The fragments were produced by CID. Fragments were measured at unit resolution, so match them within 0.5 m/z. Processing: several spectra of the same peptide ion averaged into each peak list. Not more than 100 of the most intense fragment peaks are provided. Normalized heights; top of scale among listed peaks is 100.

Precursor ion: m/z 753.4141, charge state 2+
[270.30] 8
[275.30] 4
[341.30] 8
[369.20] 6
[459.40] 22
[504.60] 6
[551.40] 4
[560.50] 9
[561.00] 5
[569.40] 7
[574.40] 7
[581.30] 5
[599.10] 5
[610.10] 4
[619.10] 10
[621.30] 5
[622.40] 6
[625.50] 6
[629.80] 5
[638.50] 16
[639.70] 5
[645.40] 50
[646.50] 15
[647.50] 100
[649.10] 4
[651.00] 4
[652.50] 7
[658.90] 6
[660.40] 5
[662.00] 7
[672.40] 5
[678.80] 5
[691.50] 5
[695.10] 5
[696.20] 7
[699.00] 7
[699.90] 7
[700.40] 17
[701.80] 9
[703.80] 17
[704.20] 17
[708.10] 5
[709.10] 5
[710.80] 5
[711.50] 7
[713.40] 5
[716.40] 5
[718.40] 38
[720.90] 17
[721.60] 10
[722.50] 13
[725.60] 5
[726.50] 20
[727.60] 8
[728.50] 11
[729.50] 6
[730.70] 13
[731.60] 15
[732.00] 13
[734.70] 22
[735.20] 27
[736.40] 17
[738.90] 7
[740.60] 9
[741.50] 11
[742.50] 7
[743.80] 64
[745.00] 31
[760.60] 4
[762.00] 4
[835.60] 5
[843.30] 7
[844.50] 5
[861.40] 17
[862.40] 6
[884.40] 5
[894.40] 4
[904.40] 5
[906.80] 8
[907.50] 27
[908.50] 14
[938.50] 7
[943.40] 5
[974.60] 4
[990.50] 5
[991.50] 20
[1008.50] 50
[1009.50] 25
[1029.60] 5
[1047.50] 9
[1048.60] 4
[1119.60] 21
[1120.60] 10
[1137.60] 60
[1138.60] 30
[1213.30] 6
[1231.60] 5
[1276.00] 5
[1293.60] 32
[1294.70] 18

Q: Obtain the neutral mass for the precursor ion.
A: 1504.814 Da. Working: subtract the proton mass 1.00728 from the m/z, then multiply by 2.

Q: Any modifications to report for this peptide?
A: No, there is none to report.

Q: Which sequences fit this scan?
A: VIGVETFDADALKK (0.99)

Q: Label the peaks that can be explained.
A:
270.30,b3
275.30,y2
341.30,a4
369.20,b4
459.40,y4
574.40,y5
581.30,b6-H2O
619.10,y11(2+)
638.50,y12-H2O(2+)
645.40,y6
646.50,y6+i
647.50,y12(2+)
703.80,y13(2+)
728.50,b7-H2O
729.50,b7-H2O+i
861.40,b8
862.40,b8+i
907.50,y8
908.50,y8+i
990.50,y9-H2O
991.50,y9-NH3
1008.50,y9
1009.50,y9+i
1047.50,b10
1048.60,b10+i
1119.60,y10-H2O
1137.60,y10
1138.60,y10+i
1231.60,b12
1293.60,y12
1294.70,y12+i

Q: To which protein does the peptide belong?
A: Threonine dehydratase, mitochondrial (SPBC1677.03c, O94634), residues 293 to 306.

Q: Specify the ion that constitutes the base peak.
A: m/z 647.50, ion y12(2+), the last 12 residues (GVETFDADALKK), charge 2+.